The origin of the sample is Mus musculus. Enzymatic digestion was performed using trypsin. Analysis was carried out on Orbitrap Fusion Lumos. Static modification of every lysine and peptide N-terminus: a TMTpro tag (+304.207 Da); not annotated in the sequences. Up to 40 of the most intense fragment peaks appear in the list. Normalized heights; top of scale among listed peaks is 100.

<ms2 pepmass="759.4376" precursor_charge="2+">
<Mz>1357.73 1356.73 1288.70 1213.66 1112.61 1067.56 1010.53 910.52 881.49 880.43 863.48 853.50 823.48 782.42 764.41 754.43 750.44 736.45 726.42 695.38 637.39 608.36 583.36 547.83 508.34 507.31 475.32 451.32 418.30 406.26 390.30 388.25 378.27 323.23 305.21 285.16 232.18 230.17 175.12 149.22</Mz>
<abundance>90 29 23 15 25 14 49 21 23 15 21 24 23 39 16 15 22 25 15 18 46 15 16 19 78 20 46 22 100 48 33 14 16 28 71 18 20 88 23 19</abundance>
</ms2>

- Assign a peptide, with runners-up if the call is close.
  #1 TTTSSVEGK, probability 99%

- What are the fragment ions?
  451.32,y1 +K
508.34,y2 +G
637.39,y3 +E
736.45,y4 +V
823.48,y5 +S
910.52,y6 +S
1112.61,y8 +TT
406.26,b1 +T
507.31,b2 +T
608.36,b3 +T
695.38,b4 +S
782.42,b5 +S
881.49,b6 +V
1010.53,b7 +E
1067.56,b8 +G
764.41,b5-H2O
863.48,b6-H2O
378.27,a1
754.43,a5
853.50,a6
750.44,p-H2O^2
305.21,cleaved tag

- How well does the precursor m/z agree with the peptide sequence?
  Taking 759.4370 as the calculated m/z, the error equals +0.8 ppm.

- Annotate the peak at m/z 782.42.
  The peak at m/z 782.42 comes from b5, that is, the first 5 residues (TTTSS), charge 1+.

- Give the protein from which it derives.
  Dihydrofolate reductase (Dhfr, P00375), residues 39 to 47.

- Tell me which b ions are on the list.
  b1, b2, b3, b4, b5, b6, b7 and b8.